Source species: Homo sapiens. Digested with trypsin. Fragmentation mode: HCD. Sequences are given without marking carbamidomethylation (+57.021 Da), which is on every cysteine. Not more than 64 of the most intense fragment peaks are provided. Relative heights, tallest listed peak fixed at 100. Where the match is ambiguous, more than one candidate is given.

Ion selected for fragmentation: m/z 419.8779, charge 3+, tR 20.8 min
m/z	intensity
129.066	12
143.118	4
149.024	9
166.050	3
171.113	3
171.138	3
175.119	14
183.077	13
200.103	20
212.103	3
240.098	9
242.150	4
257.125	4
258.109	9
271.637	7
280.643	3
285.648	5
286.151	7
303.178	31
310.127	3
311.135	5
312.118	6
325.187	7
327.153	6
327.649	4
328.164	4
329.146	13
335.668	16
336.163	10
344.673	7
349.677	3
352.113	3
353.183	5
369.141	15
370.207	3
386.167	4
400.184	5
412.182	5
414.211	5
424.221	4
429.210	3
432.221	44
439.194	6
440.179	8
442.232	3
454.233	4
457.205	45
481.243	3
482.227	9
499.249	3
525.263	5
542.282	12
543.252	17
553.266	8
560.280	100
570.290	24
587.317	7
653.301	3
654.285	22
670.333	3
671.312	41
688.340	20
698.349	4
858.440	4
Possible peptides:
- AQEAGLQQEQR (99%)
Modified residues: none; Error: +0.7 ppm; Intensity explained: 78%; Bonds covered: 9 of 10; Source protein: Zinc finger CCCH-type with G patch domain-containing protein (ZGPAT, Q8N5A5); Residues: 510-520; Residues whose order the peaks leave open: A1-Q2
Fragment matches:
129.066	12	int AG
143.118	4	int GL-CO
149.024	9	none
166.050	3	none
171.113	3	int GL
171.138	3	none
175.119	14	y(1)
183.077	13	b(2)-NH3
200.103	20	b(2)
212.103	3	none
240.098	9	int QE-H2O
242.150	4	int LQ
257.125	4	int QQ
258.109	9	int QE
271.637	7	y(4)-H2O++
280.643	3	y(4)++
285.648	5	none
286.151	7	y(2)-NH3
303.178	31	y(2)
310.127	3	none
311.135	5	b(3)-H2O
312.118	6	b(3)-NH3
325.187	7	none
327.153	6	none
327.649	4	none
328.164	4	none
329.146	13	b(3)
335.668	16	y(5)-H2O++
336.163	10	y(5)-NH3++
344.673	7	y(5)++
349.677	3	none
352.113	3	none
353.183	5	none
369.141	15	none
370.207	3	int LQQ
386.167	4	int QQE
400.184	5	b(4)
412.182	5	none
414.211	5	y(3)-H2O
424.221	4	none
429.210	3	a(5)
432.221	44	y(3)
439.194	6	b(5)-H2O
440.179	8	b(5)-NH3
442.232	3	none
454.233	4	none
457.205	45	b(5)
481.243	3	none
482.227	9	none
499.249	3	int LQQE
525.263	5	none
542.282	12	none
543.252	17	y(4)-NH3
553.266	8	b(6)-NH3
560.280	100	y(4)
570.290	24	b(6)
587.317	7	none
653.301	3	none
654.285	22	none
670.333	3	y(5)-H2O
671.312	41	y(5)-NH3
688.340	20	y(5)
698.349	4	b(7)
858.440	4	y(7)